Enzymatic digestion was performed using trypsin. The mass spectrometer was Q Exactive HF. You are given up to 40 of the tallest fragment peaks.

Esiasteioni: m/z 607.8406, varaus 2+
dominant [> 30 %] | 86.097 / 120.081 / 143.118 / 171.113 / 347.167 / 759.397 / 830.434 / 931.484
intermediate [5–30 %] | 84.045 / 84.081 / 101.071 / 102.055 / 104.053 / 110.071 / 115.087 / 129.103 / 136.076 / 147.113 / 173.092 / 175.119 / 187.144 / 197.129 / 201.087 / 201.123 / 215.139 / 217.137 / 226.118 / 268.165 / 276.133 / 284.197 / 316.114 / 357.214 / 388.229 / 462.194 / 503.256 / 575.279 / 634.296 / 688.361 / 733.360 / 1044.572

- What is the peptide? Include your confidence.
  AVLTAAILDGDR
Confidence in the match: very strong, 99%

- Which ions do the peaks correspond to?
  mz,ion
86.10,imm. L/I
171.11,b2
759.40,y7
830.43,y8
143.12,a2
931.48,y9
347.17,y3
575.28,y5
175.12,y1
688.36,y6
1044.57,y10
215.14,internal LT
284.20,b3
197.13,internal LT-H2O
173.09,internal TA
187.14,internal LT-CO
462.19,y4
357.21,internal LTAA
Probably co-isolated: AEDLPQMDDAVMDNVR, charge 3, m/z 606.94; its peaks: b2 201.09, b3 316.11, y3 388.23, y4 503.26, y5 634.30